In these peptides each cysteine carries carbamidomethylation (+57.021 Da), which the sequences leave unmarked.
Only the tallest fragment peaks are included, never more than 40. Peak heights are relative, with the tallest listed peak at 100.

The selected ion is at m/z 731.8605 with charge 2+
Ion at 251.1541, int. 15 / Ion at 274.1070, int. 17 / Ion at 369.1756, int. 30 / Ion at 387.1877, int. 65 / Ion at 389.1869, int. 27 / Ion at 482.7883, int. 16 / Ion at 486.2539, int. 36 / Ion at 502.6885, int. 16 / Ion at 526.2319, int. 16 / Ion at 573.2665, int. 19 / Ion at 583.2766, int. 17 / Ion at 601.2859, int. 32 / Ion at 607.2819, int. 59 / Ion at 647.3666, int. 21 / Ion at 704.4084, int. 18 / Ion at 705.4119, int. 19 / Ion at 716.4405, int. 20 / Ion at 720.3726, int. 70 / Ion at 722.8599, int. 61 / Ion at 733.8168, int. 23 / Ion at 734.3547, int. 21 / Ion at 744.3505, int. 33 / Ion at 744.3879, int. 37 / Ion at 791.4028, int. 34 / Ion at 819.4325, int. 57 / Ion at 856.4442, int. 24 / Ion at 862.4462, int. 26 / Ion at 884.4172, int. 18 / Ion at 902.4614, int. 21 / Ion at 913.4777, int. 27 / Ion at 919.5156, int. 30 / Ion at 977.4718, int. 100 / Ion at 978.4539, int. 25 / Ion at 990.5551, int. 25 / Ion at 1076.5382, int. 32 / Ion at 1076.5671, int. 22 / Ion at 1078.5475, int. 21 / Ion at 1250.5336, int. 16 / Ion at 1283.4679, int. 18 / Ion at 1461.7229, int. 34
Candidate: GDTLVDAAIGQM(ox)GAK
Posterior probability: 99%
Modifications: oxidation on M12 | Calculated monoisotopic mass: 1461.7133 Da | Share of listed intensity explained: 52% | Protein match: ATP synthase subunit b (atpF, Q9AB66) | Organism: Caulobacter vibrioides | Residues the ladder does not order: G1-T3, Q11-K15
Labelled peaks: 977.4718 -> y10 | 720.3726 -> y7 | 387.1877 -> b4 | 722.8599 -> precursor-H2O++ | 607.2819 -> y6 | 486.2539 -> b5 | 791.4028 -> y8 | 1076.5382 -> y11 | 601.2859 -> b6 | 369.1756 -> b4-H2O | 913.4777 -> b10 | 862.4462 -> y9 | 856.4442 -> b9 | 583.2766 -> b6-H2O | 274.1070 -> b3

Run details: The sample derives from Caulobacter vibrioides NA1000. Sample details: strain: NA1000; medium: PYE. Cleaved with trypsin. The mass spectrometer was timsTOF Pro.